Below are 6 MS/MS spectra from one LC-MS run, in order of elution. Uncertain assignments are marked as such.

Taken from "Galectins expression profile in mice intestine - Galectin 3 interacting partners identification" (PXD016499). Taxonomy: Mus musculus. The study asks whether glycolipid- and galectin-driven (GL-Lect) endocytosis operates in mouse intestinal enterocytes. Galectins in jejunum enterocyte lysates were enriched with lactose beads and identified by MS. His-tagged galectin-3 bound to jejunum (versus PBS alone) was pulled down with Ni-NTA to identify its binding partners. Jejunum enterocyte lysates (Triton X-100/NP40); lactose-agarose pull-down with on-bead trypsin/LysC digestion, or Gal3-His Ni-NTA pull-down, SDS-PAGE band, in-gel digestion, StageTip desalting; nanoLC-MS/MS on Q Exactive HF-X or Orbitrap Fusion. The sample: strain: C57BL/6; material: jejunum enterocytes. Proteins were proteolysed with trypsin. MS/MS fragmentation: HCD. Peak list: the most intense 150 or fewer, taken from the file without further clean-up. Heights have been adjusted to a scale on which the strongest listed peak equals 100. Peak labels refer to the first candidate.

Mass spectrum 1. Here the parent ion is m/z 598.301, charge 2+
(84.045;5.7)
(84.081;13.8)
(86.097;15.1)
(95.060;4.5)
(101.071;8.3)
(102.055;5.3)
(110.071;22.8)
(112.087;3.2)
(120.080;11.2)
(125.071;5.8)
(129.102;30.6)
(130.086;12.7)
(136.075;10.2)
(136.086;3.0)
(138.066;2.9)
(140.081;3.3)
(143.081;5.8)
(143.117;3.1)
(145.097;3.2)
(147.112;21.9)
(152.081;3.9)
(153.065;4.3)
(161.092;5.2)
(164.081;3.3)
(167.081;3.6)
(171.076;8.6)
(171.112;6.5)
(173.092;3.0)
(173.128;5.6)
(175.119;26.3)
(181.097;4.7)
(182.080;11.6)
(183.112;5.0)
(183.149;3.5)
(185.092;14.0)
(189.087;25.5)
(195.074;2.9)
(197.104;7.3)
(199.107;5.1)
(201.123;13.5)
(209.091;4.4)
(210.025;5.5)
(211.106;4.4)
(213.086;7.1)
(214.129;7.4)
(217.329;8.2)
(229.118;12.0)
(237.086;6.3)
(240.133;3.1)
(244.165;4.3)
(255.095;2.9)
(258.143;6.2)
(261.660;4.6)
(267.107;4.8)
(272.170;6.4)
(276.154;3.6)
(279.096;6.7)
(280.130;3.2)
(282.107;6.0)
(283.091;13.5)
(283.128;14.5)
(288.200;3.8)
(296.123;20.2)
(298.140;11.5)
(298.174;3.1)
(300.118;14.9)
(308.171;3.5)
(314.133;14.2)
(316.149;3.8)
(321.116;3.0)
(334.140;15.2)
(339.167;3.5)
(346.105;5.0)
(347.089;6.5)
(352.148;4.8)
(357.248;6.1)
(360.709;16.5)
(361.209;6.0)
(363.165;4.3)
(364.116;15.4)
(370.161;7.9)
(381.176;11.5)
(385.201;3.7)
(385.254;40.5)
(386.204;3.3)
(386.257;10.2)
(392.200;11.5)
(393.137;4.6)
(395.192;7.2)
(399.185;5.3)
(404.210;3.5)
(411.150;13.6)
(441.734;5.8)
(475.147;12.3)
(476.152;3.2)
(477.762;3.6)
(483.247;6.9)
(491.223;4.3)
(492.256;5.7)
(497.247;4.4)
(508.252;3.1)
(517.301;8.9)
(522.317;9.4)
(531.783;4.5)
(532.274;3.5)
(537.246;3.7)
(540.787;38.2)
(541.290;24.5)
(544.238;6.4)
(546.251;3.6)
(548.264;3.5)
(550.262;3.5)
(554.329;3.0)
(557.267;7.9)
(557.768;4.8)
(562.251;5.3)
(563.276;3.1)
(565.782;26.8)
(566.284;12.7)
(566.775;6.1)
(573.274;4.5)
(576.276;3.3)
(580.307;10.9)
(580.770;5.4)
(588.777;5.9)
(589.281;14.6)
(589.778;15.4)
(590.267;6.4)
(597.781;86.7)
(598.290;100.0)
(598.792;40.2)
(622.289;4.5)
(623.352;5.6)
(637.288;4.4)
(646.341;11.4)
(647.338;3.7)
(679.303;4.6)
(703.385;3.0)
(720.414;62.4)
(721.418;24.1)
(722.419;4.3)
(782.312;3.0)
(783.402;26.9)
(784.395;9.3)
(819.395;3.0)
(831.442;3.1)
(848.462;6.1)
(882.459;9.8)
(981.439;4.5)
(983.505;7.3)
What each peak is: immonium E-H2O (84.05), immonium K-NH3 (84.08), immonium L/I (86.10), immonium Q (101.07), immonium E (102.06), immonium H (110.07), y1-H2O (129.10), y1-NH3 (130.09), y1 (147.11), a2 (185.09), b2-H2O (195.07), b2 (213.09), y2-H2O (258.14), y2 (276.15), b3-H2O (296.12), int(PTV) (298.17), b3 (314.13), y3-H2O (386.20), y6++ (392.20), b4-H2O (395.19), y3 (404.21), y7++ (441.73), y8-H2O++ (483.25), y8++ (492.26), int(HELQ) (508.25), y4 (517.30), y9-H2O++ (531.78), y9-NH3++ (532.27), y9++ (540.79), y9++ 13C (541.29), b5 (550.26), parent-NH3++ (589.78), y5 (646.34), b6 (679.30), y6 (783.40), y7 (882.46), y8 (983.51)
Top hit: DPTVHELQEK
Match confidence: high
Other possibilities: none in contention

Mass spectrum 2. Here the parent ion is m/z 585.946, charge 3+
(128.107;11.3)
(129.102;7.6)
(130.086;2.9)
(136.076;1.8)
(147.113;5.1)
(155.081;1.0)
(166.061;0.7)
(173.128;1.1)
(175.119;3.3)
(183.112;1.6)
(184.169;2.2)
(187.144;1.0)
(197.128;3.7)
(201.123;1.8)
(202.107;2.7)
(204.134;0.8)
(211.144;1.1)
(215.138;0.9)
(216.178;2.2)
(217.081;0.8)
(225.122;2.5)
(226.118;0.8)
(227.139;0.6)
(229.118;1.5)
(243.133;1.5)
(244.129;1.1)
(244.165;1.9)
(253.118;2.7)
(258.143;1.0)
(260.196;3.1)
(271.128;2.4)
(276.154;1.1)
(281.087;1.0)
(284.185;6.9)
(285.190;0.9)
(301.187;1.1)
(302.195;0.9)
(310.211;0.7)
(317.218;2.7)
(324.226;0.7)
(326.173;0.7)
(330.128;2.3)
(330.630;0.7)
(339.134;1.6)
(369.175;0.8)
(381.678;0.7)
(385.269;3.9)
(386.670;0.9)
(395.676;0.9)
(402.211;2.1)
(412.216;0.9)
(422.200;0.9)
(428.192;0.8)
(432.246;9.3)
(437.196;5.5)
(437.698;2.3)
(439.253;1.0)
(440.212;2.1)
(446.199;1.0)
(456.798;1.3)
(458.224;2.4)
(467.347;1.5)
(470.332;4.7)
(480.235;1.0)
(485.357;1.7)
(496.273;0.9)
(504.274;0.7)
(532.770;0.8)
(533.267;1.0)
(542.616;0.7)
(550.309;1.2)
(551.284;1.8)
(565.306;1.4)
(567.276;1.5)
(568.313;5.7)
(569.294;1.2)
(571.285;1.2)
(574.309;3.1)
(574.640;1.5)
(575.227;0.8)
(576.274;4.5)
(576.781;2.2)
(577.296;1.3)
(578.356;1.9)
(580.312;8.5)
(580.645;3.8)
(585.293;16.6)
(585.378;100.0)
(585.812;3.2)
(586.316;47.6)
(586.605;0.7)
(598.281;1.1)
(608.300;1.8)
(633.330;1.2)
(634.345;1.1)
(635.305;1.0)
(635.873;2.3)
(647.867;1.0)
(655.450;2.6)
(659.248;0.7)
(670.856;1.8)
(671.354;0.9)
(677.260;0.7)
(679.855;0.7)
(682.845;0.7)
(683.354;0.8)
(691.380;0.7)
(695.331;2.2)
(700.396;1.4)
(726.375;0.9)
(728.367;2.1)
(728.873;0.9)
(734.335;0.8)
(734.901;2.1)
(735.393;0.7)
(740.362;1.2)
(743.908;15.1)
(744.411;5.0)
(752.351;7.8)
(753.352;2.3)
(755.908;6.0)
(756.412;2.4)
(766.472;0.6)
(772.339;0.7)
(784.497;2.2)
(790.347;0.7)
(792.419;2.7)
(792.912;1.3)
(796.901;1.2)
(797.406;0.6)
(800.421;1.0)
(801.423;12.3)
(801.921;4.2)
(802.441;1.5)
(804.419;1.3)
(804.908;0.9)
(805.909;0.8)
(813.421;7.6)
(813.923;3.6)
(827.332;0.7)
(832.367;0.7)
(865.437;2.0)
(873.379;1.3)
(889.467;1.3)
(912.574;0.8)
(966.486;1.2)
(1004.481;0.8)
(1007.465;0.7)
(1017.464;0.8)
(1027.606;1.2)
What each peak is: no ion series assigned
Top hit: no reliable match

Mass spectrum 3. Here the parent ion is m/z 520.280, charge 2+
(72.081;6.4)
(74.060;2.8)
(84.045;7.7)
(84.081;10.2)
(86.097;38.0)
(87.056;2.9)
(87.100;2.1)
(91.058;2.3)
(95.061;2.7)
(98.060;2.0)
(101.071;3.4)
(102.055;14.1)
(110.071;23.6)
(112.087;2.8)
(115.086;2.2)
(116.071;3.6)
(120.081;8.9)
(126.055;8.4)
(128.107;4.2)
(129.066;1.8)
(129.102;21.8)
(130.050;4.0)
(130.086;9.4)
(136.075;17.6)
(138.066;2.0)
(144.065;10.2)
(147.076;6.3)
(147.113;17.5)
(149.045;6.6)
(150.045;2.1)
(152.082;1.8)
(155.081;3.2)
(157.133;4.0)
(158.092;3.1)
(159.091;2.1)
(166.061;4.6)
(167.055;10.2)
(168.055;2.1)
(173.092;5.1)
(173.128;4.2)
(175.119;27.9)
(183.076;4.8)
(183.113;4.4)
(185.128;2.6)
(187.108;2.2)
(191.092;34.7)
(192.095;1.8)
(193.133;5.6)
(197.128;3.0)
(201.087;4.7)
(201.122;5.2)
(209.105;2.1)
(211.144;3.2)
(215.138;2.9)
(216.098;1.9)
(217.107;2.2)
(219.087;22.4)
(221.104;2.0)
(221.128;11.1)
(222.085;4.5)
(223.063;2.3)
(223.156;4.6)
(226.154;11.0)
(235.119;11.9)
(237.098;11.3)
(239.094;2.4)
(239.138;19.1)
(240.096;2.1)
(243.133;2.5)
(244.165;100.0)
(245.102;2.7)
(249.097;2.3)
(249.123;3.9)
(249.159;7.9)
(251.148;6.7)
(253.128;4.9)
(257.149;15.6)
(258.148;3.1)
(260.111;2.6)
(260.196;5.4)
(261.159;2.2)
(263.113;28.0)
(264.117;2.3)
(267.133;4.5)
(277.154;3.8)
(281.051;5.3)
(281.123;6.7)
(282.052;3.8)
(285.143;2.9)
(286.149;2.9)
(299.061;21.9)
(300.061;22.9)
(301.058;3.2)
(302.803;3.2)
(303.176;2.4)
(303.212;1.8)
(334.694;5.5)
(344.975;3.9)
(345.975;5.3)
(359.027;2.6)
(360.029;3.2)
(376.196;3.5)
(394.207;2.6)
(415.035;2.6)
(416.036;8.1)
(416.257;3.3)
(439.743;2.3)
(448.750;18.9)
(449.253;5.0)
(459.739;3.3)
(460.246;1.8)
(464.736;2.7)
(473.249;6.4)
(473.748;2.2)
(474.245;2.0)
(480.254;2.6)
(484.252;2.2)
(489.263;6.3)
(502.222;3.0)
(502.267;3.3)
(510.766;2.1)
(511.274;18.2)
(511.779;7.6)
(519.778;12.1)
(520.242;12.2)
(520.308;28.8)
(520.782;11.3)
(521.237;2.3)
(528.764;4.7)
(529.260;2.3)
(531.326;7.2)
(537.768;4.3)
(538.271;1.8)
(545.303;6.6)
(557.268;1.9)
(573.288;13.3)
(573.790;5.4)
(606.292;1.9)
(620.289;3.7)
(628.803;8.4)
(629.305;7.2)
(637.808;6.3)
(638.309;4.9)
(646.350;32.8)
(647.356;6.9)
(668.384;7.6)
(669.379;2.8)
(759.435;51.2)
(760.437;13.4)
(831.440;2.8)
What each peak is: immonium T (74.06), immonium E-H2O (84.05), immonium L/I (86.10), immonium L/I 13C (87.10), immonium Q (101.07), immonium E (102.06), immonium H (110.07), immonium R-NH3 (112.09), a1 (116.07), b1 (144.07), y1-NH3 (158.09), y1 (175.12), a2 (253.13), b2-H2O (263.11), b2-H2O 13C (264.12), b2 (281.12), y2 (303.18), b3-H2O (376.20), b3 (394.21), y3 (416.26), y7-H2O++ (439.74), y7++ (448.75), y7++ 13C (449.25), parent-H2O++ (511.27), parent-H2O++ 13C (511.78), y4 (545.30), b5-H2O (606.29), y5 (646.35), y5 13C (647.36), y6 (759.44), y6 13C (760.44)
Top hit: [Acetyl]-THLTELQR
Match confidence: fairly high
Other possibilities: none in contention

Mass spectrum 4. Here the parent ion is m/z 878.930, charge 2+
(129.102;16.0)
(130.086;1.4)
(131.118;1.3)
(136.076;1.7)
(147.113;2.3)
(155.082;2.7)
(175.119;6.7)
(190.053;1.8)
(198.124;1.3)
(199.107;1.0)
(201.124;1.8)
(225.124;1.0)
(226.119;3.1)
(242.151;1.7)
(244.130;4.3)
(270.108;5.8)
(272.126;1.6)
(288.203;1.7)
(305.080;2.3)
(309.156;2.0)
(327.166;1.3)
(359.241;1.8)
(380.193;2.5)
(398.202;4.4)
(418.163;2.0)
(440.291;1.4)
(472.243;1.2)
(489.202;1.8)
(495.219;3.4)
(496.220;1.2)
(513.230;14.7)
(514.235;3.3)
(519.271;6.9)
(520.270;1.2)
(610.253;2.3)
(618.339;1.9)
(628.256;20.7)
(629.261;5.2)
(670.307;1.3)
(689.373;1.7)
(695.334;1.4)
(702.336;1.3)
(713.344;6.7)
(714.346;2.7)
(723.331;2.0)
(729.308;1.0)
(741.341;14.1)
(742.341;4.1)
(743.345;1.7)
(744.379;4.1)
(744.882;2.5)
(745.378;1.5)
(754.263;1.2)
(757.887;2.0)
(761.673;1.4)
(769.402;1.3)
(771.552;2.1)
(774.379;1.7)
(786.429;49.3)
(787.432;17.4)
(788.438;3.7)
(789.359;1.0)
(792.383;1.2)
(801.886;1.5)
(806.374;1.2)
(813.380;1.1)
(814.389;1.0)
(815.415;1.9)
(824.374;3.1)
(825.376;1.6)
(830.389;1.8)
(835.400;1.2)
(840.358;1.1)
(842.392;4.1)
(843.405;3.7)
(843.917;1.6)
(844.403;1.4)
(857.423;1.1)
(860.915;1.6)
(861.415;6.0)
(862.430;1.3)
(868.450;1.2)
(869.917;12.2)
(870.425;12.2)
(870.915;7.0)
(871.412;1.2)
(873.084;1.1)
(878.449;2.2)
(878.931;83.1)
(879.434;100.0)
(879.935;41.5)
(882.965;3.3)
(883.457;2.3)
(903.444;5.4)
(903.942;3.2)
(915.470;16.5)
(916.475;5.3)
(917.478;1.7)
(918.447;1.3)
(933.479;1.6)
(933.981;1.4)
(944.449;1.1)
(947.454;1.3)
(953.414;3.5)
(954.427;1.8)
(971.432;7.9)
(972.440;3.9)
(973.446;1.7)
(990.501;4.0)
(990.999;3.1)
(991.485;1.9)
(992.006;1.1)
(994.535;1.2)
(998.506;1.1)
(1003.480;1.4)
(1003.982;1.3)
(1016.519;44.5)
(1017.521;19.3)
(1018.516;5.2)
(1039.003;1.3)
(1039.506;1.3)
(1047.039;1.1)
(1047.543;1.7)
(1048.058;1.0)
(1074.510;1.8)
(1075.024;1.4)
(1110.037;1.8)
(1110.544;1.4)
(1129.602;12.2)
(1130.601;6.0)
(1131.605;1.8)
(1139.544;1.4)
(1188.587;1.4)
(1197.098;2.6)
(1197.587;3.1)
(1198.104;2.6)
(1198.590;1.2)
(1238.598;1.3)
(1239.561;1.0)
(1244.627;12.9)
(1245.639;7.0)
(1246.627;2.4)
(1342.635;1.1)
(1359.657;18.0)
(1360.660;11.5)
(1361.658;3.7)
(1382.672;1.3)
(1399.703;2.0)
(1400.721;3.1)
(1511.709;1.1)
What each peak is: b2 (155.08), y1 (175.12), int(DK) (244.13), b3 (270.11), y2 (288.20), y3 (359.24), b4-H2O (380.19), b4 (398.20), int(KDDI) (472.24), b5-H2O (495.22), b5-H2O 13C (496.22), b5 (513.23), b5 13C (514.24), y4 (519.27), y4 13C (520.27), y5 (618.34), b6 (628.26), b6 13C (629.26), y6 (689.37), a7 (713.34), a7 13C (714.35), b7-H2O (723.33), b7 (741.34), b7 13C (742.34), b7 13C2 (743.35), y13++ (744.38), y13++ 13C (744.88), y13++ 13C2 (745.38), y7-NH3 (769.40), y7 (786.43), y7 13C (787.43), y7 13C2 (788.44), y14++ (801.89), a8 (814.39), b8-H2O (824.37), b8-H2O 13C (825.38), b8 (842.39), parent-H2O++ (869.92), parent-H2O++ 13C (870.43), parent++ (878.93), parent++ 13C (879.43), parent++ 13C2 (879.94), y8 (915.47), y8 13C (916.48), y8 13C2 (917.48), b9-H2O (953.41), b9 (971.43), b9 13C (972.44), b9 13C2 (973.45), y9-H2O (998.51), y9 (1016.52), y9 13C (1017.52), y9 13C2 (1018.52), y10 (1129.60), y10 13C (1130.60), y10 13C2 (1131.61), b12 (1238.60), y11 (1244.63), y11 13C (1245.64), y12-NH3 (1342.64), y12 (1359.66), y12 13C (1360.66), y12 13C2 (1361.66)
Top hit: [Delta:H(2)C(2)]-AGDKDDITEPAVC[Carbamidomethyl]ALR
Match confidence: fairly high
Other possibilities: none in contention

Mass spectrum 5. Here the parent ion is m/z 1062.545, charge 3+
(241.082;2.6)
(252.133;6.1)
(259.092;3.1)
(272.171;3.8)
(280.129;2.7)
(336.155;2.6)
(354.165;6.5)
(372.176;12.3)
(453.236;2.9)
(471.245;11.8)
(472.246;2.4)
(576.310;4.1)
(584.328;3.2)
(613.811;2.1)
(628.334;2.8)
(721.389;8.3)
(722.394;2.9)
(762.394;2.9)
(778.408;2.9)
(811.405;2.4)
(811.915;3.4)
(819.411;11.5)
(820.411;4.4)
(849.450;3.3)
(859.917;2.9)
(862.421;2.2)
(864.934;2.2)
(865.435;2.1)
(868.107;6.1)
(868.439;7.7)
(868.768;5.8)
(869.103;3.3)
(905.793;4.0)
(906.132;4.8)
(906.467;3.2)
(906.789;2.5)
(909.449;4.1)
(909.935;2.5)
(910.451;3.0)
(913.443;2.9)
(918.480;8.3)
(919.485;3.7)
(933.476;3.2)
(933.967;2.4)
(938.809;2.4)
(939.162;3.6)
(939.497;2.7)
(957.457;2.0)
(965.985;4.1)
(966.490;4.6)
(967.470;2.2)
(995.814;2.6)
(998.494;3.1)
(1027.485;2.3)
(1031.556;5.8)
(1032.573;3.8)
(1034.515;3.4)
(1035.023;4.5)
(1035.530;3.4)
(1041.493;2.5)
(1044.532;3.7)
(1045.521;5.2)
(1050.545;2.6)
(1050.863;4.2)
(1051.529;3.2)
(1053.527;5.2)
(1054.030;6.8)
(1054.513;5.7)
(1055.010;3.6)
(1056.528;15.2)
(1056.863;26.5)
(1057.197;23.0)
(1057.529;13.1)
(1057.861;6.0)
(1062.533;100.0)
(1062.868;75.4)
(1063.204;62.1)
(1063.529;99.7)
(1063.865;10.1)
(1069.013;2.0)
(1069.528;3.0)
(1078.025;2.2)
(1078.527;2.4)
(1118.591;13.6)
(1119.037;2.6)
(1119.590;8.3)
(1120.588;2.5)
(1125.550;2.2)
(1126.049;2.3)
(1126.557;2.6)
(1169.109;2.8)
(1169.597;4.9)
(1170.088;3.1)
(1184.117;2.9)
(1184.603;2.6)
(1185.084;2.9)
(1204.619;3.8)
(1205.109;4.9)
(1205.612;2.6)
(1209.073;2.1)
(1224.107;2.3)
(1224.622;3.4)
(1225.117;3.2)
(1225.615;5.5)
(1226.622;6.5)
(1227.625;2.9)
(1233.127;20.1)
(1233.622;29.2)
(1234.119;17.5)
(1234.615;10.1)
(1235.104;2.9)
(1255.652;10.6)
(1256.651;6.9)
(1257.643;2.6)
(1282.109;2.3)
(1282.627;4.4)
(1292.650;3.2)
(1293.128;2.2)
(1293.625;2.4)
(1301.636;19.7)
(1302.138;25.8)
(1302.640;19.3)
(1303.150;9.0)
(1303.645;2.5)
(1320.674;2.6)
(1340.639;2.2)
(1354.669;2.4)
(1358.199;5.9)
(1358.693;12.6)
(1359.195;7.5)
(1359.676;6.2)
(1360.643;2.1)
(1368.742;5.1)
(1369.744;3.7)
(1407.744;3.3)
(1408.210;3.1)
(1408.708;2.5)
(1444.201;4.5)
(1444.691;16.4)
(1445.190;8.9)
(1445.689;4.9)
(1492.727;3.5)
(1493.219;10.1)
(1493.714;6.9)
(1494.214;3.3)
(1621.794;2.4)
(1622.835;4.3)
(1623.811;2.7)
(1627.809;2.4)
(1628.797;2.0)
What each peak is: b2-H2O (241.08), b2 (259.09), b3-H2O (354.17), b3 (372.18), b4-H2O (453.24), b4 (471.25), b4 13C (472.25), y6 (576.31), b5 (584.33), y12++ (628.33), b6 (721.39), b6 13C (722.39), y7 (762.39), b7 (778.41), y8 (819.41), y8 13C (820.41), b8 (849.45), b15++ (859.92), y16++ (864.93), y16++ 13C (865.44), b16++ (909.45), y9 (918.48), y9 13C (919.49), y17++ (933.48), b17-NH3++ (957.46), b17++ (965.99), b17++ 13C (966.49), y10 (1031.56), b18++ (1034.52), b18++ 13C (1035.02), b18++ 13C2 (1035.53), y19-NH3++ (1053.53), y19-NH3++ 13C (1054.03), parent-H2O+++ (1056.53), parent-H2O+++ 13C (1056.86), parent-H2O+++ 13C2 (1057.20), parent-H2O+++ 13C3 (1057.53), b19-H2O++ (1069.01), b19-NH3++ (1069.53), b19++ (1078.03), b19++ 13C (1078.53), y11 (1118.59), y11 13C (1119.59), y11 13C2 (1120.59), b20-H2O++ (1125.55), b20-H2O++ 13C (1126.05), b20-H2O++ 13C2 (1126.56), y21++ (1169.11), b21++ (1184.12), y22++ (1204.62), y23-H2O++ (1224.11), y23++ (1233.13), y23++ 13C (1233.62), y23++ 13C2 (1234.12), y23++ 13C3 (1234.62), y12 (1255.65), y12 13C (1256.65), y24-H2O++ (1292.65), y24-NH3++ (1293.13), y24-NH3++ 13C (1293.63), y24++ (1301.64), y24++ 13C (1302.14), y24++ 13C2 (1302.64), y24++ 13C3 (1303.15), b12 (1320.67), y25++ (1358.20), y25++ 13C (1358.69), y25++ 13C2 (1359.20), y13 (1368.74), y13 13C (1369.74), y26++ (1407.74), y15 (1627.81)
Top hit: [Acetyl]-ESIVLHGATLQEHTC[Carbamidomethyl]VLHSIVGWGSTVGR
Match confidence: medium
Other possibilities: none in contention

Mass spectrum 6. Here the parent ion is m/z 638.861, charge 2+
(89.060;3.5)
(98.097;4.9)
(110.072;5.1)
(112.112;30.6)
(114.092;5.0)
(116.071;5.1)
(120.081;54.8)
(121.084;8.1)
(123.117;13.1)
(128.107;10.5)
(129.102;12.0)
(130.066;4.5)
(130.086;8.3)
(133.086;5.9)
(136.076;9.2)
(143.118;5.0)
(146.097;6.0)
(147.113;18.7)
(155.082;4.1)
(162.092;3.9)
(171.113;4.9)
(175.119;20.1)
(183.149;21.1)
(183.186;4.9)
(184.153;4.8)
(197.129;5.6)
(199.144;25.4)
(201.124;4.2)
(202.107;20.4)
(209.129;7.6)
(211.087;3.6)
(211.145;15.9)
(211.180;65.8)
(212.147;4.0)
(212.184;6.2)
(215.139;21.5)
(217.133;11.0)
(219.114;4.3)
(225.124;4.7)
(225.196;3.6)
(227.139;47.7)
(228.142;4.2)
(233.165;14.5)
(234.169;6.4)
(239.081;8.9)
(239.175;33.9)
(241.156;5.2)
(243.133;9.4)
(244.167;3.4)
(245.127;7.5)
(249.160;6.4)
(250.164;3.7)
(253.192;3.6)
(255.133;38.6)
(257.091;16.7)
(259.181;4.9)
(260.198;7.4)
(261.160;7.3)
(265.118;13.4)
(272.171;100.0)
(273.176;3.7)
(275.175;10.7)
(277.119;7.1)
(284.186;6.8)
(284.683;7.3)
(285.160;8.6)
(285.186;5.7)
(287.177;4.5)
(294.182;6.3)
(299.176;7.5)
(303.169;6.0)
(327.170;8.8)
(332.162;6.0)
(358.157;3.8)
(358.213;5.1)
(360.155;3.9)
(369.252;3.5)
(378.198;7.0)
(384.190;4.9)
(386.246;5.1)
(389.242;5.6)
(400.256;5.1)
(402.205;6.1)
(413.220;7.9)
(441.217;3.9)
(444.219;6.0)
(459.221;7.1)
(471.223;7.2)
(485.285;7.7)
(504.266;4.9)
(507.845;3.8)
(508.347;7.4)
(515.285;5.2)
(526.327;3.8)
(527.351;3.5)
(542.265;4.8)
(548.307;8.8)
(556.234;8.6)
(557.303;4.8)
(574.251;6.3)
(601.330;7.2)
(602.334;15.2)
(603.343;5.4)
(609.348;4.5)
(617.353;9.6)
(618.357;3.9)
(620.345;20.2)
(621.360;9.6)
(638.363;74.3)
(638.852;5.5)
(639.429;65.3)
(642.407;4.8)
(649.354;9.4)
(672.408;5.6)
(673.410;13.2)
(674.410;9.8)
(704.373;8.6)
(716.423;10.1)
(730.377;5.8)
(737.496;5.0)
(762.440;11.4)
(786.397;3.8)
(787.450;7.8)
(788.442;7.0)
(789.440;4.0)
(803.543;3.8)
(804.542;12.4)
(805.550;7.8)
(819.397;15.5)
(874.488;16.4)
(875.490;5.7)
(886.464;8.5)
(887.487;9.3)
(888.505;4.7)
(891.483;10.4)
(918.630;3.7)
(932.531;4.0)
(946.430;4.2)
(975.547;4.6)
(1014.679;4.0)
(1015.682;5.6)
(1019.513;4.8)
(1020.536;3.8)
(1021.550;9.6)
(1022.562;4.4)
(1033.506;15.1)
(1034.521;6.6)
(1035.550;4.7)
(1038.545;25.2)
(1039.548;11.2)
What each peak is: a1 (98.10), immonium F (120.08), immonium F 13C (121.08), y1-H2O (129.10), y1-NH3 (130.09), y1 (147.11), a2 (211.18), a2 13C (212.18), b2 (239.18), y4 (378.20), b3 (386.25), b4 (515.29), y6 (548.31), y7 (649.35), y8 (762.44), y9 (891.48), y10-H2O (1020.54), y10 (1038.55), y10 13C (1039.55)
Top hit: [Delta:H(2)C(2)]-VLFELTGLSGSK
Match confidence: medium
Other possibilities: none in contention